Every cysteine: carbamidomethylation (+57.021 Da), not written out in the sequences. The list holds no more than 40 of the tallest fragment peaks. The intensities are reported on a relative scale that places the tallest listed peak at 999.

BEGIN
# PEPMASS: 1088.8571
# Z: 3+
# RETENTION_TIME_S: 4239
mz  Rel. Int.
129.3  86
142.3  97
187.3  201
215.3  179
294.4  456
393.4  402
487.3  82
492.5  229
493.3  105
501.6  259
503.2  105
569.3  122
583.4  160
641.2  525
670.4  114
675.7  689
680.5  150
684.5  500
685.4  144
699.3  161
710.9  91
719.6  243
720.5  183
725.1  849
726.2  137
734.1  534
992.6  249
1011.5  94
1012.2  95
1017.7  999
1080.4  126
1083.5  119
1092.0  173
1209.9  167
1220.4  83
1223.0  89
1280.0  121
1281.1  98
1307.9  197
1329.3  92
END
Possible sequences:
- LTPPVQEEMGHCDSVYLSEVGDTQVVVFK via the M+1 peak - more likely than not, 75%
- LTPPVQ(deam)EEMGHCDSVYLSEVGDTQVVVFK - less likely, 10%
- another sequence or form - less likely, 15%
Deamidation and a 13C precursor both add about 1 Da.
Peak identities for the first candidate: 129.3 is y1-H2O; 187.3 is a2; 215.3 is b2; 294.4 is y2; 393.4 is y3; 492.5 is y4; 719.6 is y6; 992.6 is y9; 1092.0 is y19++ or y10; 1223.0 is b22++; 1307.9 is y12

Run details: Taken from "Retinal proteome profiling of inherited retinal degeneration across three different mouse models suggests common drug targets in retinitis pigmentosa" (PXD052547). The sample under study is from Mus musculus. Sample details: material: retina; genotype: RhoP23H/WT heterozygous; health: retinitis pigmentosa model (autosomal dominant). Enzyme: trypsin. Which instrument and fragmentation? Orbitrap Fusion Lumos and HCD. Low-resolution MS/MS; allow 0.5 m/z on fragment masses.